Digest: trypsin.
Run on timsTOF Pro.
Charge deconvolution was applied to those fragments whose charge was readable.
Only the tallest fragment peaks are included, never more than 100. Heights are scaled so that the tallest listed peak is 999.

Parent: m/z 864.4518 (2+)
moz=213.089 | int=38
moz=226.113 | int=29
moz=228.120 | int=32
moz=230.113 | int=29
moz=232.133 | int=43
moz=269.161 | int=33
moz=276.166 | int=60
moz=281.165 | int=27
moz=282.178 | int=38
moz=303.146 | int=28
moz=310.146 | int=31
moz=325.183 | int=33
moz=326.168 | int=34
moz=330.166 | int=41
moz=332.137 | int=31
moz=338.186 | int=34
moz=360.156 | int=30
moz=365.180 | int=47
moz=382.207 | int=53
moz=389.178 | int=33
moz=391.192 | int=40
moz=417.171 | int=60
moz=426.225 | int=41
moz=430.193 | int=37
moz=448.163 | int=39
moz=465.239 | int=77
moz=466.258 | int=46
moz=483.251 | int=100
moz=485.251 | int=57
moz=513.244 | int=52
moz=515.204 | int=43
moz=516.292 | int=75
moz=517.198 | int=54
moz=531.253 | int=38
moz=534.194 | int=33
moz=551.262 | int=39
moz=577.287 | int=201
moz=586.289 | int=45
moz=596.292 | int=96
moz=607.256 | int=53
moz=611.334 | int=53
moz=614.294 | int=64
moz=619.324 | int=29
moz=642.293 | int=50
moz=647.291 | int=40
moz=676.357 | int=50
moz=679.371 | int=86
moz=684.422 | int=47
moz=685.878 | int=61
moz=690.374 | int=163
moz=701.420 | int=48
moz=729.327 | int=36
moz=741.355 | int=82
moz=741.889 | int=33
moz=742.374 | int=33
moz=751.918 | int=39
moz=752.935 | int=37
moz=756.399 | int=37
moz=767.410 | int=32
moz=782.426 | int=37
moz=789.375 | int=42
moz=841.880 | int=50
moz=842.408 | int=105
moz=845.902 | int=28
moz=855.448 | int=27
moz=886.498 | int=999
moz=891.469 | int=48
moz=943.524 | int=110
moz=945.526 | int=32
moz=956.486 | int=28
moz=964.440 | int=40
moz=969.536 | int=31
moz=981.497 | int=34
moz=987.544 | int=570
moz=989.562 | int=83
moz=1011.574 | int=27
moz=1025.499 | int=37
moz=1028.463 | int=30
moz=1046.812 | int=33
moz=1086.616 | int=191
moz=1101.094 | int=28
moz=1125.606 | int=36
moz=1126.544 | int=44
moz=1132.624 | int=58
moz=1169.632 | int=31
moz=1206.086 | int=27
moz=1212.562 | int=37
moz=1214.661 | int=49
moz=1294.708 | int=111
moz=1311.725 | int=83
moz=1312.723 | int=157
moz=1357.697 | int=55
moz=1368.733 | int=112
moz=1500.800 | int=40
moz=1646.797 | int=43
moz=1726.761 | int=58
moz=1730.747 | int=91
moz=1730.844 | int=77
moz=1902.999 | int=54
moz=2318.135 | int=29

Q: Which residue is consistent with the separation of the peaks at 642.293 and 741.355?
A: The peaks are 99.062 apart, matching valine (V) with residue mass 99.068.

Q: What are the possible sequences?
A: DIMGPQVTPVLSVDTR
Certainty: very high, 99%
Runners-up: none close

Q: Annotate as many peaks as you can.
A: y2 (276.17); y3 (391.19); y5 (577.29); y6 (690.37); y8 (886.50); y9 (987.54); y10 (1086.62); y11 (1214.66); y12 (1311.73); y13 (1368.73); b3 (360.16); b6 (642.29); b7 (741.36); b8 (842.41); y9-H2O (969.54); y12-NH3 (1294.71); y13-NH3++ (676.36); y14-NH3++ (741.89); a6 (614.29); prec-H2O++ (855.45); GPQV internal (382.21); PVLSVD internal (611.33)

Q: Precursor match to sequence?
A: Referenced to the computed m/z of 864.4535, the error is -1.9 ppm.

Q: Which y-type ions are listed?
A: y2, y3, y5, y6, y8, y9, y10, y11, y12 and y13.